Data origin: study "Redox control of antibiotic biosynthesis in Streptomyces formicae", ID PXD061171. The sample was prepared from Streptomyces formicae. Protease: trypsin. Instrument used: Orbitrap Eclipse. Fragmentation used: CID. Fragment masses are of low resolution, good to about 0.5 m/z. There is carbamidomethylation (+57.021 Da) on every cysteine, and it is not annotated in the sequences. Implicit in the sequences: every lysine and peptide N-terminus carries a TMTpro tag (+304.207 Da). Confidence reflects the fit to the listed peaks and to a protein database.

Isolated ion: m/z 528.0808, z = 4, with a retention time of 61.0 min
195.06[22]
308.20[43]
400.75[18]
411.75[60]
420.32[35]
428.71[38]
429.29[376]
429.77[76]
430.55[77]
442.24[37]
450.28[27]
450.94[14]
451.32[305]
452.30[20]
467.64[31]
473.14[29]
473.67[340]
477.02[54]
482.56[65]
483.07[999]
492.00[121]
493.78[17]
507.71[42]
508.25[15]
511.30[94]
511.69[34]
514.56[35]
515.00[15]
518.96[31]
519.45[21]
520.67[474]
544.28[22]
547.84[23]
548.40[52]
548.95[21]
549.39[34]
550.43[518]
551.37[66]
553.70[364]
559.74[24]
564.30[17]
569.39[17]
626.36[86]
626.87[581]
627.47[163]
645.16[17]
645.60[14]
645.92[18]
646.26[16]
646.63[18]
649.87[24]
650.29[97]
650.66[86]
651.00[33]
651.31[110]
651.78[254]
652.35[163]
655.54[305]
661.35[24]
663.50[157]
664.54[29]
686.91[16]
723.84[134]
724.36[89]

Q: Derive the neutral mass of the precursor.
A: The calculation (m/z − 1.00728) × 4 returns 2108.294 Da.

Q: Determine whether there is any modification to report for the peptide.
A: No modifications to list.

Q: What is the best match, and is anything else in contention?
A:
1. GPFVDGHLVKK [confident]

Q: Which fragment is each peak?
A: 451.32 -> y1; 452.30 -> y1 13C; 492.00 -> y3++; 553.70 -> b10+++